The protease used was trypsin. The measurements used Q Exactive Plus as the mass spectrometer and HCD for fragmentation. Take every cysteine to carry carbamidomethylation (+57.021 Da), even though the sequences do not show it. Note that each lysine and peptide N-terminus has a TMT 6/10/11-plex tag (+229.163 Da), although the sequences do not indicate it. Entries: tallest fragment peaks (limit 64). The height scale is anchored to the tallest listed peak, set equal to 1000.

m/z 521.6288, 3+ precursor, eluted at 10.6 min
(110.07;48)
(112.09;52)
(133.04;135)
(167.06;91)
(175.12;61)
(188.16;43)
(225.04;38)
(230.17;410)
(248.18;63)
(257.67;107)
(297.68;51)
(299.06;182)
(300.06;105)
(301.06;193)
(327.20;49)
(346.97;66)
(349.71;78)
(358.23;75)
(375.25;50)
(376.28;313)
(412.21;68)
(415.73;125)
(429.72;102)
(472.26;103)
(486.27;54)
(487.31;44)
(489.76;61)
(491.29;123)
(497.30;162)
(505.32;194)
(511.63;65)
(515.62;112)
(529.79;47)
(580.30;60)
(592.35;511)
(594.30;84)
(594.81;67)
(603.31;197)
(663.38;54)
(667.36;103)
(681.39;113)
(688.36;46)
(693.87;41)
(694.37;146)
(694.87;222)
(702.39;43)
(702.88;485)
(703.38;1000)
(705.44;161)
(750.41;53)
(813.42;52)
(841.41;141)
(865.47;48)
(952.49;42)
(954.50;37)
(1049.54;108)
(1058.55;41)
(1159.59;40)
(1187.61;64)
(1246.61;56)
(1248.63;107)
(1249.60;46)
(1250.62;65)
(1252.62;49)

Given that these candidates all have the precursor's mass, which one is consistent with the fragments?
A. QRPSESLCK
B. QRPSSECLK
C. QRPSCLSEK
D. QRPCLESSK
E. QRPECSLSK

C, namely QRPSCLSEK. Number of matched b and y ions: 9 for A, 9 for B, 16 for C, 7 for D and 7 for E.

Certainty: 99%
What each peak is:
mz,ion
376.28,y1
505.32,y2
592.35,y3
705.44,y4
865.47,y5
952.49,y6
1049.54,y7
358.23,b1
257.67,b2(2+)
349.71,b4(2+)
429.72,b5(2+)
486.27,b6(2+)
1058.55,b7
529.79,b7(2+)
1187.61,b8
594.30,b8(2+)
487.31,y2-H2O
594.81,y8-NH3(2+)
497.30,b2-NH3
297.68,b3-NH3(2+)
681.39,b4-NH3
841.41,b5-NH3
954.50,b6-NH3
515.62,prec-H2O(3+)
112.09,immonium R-NH3
133.04,immonium C(cam)
230.17,cleaved tag